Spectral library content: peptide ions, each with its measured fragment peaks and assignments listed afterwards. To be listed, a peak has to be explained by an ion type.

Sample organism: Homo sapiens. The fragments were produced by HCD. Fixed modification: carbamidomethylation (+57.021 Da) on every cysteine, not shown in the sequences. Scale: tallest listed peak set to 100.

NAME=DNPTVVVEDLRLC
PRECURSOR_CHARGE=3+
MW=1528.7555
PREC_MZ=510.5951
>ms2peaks
MZ:561.321; ab:100; label:y4,
MZ:676.347; ab:93; label:y5,
MZ:805.392; ab:76; label:y6,
MZ:410.168; ab:58; label:b4-H2O,
MZ:904.453; ab:33; label:y7,
MZ:102.056; ab:31; label:immonium E,
MZ:179.050; ab:29; label:y1,
MZ:448.238; ab:28; label:y3,
MZ:626.317; ab:24; label:b6,
MZ:292.134; ab:23; label:y2,
MZ:787.373; ab:21; label:y6-H2O,
MZ:230.078; ab:20; label:b2,
MZ:397.247; ab:18; label:internal PTVV,
MZ:298.177; ab:17; label:internal PTV,
MZ:280.167; ab:16; label:internal PTV-H2O,
MZ:1003.534; ab:9; label:y8,
MZ:527.245; ab:9; label:b5,
MZ:609.290; ab:7; label:b6-NH3,
MZ:133.044; ab:6; label:immonium C(cam),
MZ:496.312; ab:6; label:internal PTVVV
$$$$
Probability correct: 99%

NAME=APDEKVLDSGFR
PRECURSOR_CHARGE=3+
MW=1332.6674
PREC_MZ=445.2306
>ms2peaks
MZ:421.551; ab:100; label:y11+++,
MZ:466.241; ab:59; label:y4,
MZ:581.268; ab:58; label:y5,
MZ:694.351; ab:57; label:y6,
MZ:583.296; ab:42; label:y10++,
MZ:793.420; ab:39; label:y7,
MZ:141.102; ab:27; label:a2,
MZ:631.823; ab:20; label:y11++,
MZ:461.261; ab:15; label:y8++,
MZ:379.209; ab:14; label:y3,
MZ:213.087; ab:13; label:internal PD,
MZ:525.784; ab:13; label:y9++,
MZ:120.081; ab:12; label:immonium F,
MZ:472.240; ab:12; label:internal DEKV,
MZ:240.134; ab:11; label:internal EK-H2O,
MZ:169.097; ab:11; label:b2,
MZ:342.130; ab:10; label:internal PDE,
MZ:516.780; ab:10; label:y9-H2O++,
MZ:569.293; ab:10; label:internal PDEKV,
MZ:470.225; ab:9; label:internal PDEK,
MZ:175.119; ab:8; label:y1,
MZ:185.092; ab:8; label:internal PD-CO,
MZ:921.522; ab:6; label:y8,
MZ:373.172; ab:5; label:internal DEK,
MZ:217.082; ab:4; label:internal DE-CO,
MZ:322.188; ab:4; label:y2,
MZ:574.787; ab:4; label:y10-NH3++,
MZ:574.292; ab:4; label:y10-H2O++,
MZ:357.214; ab:4; label:internal EKV,
MZ:339.203; ab:4; label:internal EKV-H2O,
MZ:245.077; ab:3; label:internal DE,
MZ:258.145; ab:3; label:internal EK,
MZ:682.374; ab:3; label:internal PDEKVL,
MZ:229.118; ab:3; label:internal LD,
MZ:563.254; ab:3; label:y5-H2O,
MZ:640.331; ab:3; label:b6,
MZ:413.165; ab:3; label:b4,
MZ:355.160; ab:2; label:internal DEK-H2O,
MZ:347.678; ab:2; label:y6++,
MZ:622.816; ab:2; label:y11-H2O++
$$$$
Probability correct: 99%

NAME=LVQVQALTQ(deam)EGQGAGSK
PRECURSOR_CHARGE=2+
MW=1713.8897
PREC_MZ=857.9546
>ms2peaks
MZ:341.218; ab:100; label:b3,
MZ:963.440; ab:71; label:y10,
MZ:1147.563; ab:48; label:y12,
MZ:185.165; ab:48; label:a2,
MZ:213.160; ab:40; label:b2,
MZ:101.071; ab:40; label:immonium Q,
MZ:1076.519; ab:35; label:y11,
MZ:228.135; ab:35; label:internal VQ,
MZ:129.102; ab:33; label:y1-H2O,
MZ:200.140; ab:23; label:internal VQ-CO,
MZ:1275.613; ab:22; label:y13,
MZ:147.113; ab:22; label:y1,
MZ:419.226; ab:22; label:y5,
MZ:733.352; ab:21; label:y8,
MZ:862.393; ab:21; label:y9,
MZ:742.876; ab:20; label:y15-H2O++,
MZ:604.308; ab:19; label:y7,
MZ:1374.702; ab:17; label:y14,
MZ:291.165; ab:15; label:y3,
MZ:440.288; ab:11; label:b4,
MZ:1258.589; ab:11; label:y13-NH3,
MZ:130.087; ab:10; label:y1-NH3,
MZ:356.193; ab:10; label:internal QVQ,
MZ:945.423; ab:9; label:y10-H2O,
MZ:568.346; ab:8; label:b5,
MZ:362.206; ab:8; label:y4,
MZ:715.347; ab:7; label:y8-H2O,
MZ:129.066; ab:7; label:internal GA,
MZ:629.304; ab:7; label:y13-H2O++,
MZ:1257.605; ab:7; label:y13-H2O
$$$$
Probability correct: 99%

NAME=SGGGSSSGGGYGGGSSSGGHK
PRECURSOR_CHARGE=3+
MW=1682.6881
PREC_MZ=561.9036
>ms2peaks
MZ:136.075; ab:100; label:immonium Y,
MZ:830.372; ab:83; label:y10,
MZ:145.060; ab:62; label:b2,
MZ:626.269; ab:41; label:y15++,
MZ:669.783; ab:35; label:y16++,
MZ:202.082; ab:34; label:b3,
MZ:582.753; ab:33; label:y14++,
MZ:773.354; ab:31; label:y9,
MZ:415.690; ab:30; label:y10++,
MZ:117.066; ab:30; label:a2,
MZ:770.325; ab:26; label:y19++,
MZ:259.103; ab:25; label:b4,
MZ:147.112; ab:25; label:y1,
MZ:713.306; ab:24; label:y17++,
MZ:572.277; ab:23; label:y6,
MZ:328.125; ab:21; label:b5-H2O,
MZ:387.181; ab:20; label:y9++,
MZ:157.060; ab:19; label:internal SS-H2O,
MZ:485.244; ab:18; label:y5,
MZ:673.253; ab:16; label:b10-H2O,
MZ:398.214; ab:16; label:y4,
MZ:659.307; ab:15; label:y7,
MZ:129.102; ab:14; label:y1-H2O,
MZ:741.809; ab:13; label:y18++,
MZ:358.668; ab:12; label:y8++,
MZ:812.357; ab:11; label:y10-H2O,
MZ:1050.456; ab:10; label:y12,
MZ:346.134; ab:7; label:b5,
MZ:335.134; ab:7; label:internal GGGY,
MZ:993.434; ab:7; label:y11,
MZ:617.260; ab:6; label:y15-H2O++,
MZ:115.050; ab:6; label:internal GG,
MZ:175.071; ab:6; label:internal SS,
MZ:660.778; ab:6; label:y16-H2O++,
MZ:497.222; ab:6; label:y11++,
MZ:330.157; ab:6; label:y7++,
MZ:761.316; ab:6; label:y19-H2O++,
MZ:130.086; ab:5; label:y1-NH3,
MZ:184.071; ab:5; label:b3-H2O,
MZ:732.807; ab:5; label:y18-H2O++,
MZ:284.171; ab:5; label:y2
$$$$
Probability correct: 99%